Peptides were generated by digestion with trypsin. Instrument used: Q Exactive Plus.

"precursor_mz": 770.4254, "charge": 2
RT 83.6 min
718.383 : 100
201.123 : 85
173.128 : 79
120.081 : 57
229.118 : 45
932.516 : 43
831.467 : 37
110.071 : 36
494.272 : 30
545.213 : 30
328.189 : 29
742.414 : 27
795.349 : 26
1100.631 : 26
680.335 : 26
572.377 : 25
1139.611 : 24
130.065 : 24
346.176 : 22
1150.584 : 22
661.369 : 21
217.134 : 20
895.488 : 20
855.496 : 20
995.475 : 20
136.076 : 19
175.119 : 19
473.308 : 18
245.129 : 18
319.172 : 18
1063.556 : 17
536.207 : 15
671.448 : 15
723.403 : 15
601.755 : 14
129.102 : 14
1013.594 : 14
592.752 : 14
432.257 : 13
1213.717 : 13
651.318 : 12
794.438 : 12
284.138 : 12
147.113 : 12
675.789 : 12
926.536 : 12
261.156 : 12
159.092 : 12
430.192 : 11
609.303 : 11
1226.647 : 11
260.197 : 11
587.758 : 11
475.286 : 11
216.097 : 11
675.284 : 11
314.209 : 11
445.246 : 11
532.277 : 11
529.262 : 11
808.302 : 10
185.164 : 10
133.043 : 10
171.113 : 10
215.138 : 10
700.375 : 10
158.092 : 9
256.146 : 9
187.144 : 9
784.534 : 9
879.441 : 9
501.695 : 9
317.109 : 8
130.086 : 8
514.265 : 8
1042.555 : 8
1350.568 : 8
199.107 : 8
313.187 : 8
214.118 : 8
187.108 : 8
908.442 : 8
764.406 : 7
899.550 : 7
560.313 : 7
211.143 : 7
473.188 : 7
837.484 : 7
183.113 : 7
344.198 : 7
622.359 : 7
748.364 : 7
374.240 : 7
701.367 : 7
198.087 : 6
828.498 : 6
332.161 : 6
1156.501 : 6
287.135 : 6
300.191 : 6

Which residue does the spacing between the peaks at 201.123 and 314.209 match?
Difference 113.086, in line with leucine or isoleucine (L/I) (residue mass 113.084).

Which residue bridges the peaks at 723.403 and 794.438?
A difference of 71.035 is observed; it matches alanine (A), residue mass 71.037.

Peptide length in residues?
It contains 14 residues.

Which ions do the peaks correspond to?
147.113  y1
261.156  y2
374.240  y3
475.286  y4
622.359  y5
723.403  y6
794.438  y7
895.488  y8
1042.555  y9
1139.611  y10
1226.647  y11
201.123  b2
314.209  b3
129.102  y1-H2O
130.086  y1-NH3
661.369  y12-H2O++
183.113  b2-H2O
173.128  a2
332.161  internal SPF
346.176  internal PFT
445.246  internal LSPF
120.081  immonium F

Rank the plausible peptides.
1. SLLSPFTATFTLNK (confidence 99%)
Probable co-eluting peptide: LDVLSNDLVVNVLK/2 at m/z 770.95, with b2 229.118, y2 260.197, b3 328.189, y4 473.308, y5 572.377, y6 671.448, y7 784.534, y8 899.550, y9 1013.594, y10 1100.631, y11 1213.717